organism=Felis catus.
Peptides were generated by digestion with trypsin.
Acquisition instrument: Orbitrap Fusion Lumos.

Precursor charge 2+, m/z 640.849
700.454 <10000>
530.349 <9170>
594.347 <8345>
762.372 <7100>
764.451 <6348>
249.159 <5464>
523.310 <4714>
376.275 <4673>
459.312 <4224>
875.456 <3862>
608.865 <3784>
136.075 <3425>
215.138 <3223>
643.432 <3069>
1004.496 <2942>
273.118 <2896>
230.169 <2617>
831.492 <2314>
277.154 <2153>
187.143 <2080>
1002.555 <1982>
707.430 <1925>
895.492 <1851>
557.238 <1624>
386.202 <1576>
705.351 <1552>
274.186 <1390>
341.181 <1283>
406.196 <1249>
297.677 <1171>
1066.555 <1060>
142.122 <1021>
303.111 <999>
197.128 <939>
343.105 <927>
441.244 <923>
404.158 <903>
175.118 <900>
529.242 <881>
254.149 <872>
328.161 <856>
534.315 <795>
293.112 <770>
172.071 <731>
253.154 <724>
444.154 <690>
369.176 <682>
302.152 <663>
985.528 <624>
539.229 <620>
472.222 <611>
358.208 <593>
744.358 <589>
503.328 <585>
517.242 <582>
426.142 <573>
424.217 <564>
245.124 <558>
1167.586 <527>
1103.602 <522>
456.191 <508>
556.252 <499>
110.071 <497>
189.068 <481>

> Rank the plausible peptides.
ITGNMGLAM(ox)K(tmt)
Confidence: very high, 99%

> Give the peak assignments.
376.275	y1+ +K(tmt)
523.310	y2+ +M(ox)
594.347	y3+ +A
707.430	y4+ +L
764.451	y5+ +G
895.492	y6+ +M
1066.555	y8+ +GN
215.138	b2+ +IT
386.202	b4+ +GN
517.242	b5+ +M
459.312	y2-CH4SO+
530.349	y3-CH4SO+
643.432	y4-CH4SO+
700.454	y5-CH4SO+
831.492	y6-CH4SO+
1002.555	y8-CH4SO+
1103.602	y9-CH4SO+
197.128	b2-H2O+
254.149	b3-H2O+
369.176	b4-NH3+
556.252	b6-H2O+
557.238	b6-NH3+
187.143	a2+
358.208	a4+
273.118	internal-TGN
302.152	internal-MGL
303.111	internal-GNM
404.158	internal-TGNM
230.169	tag ion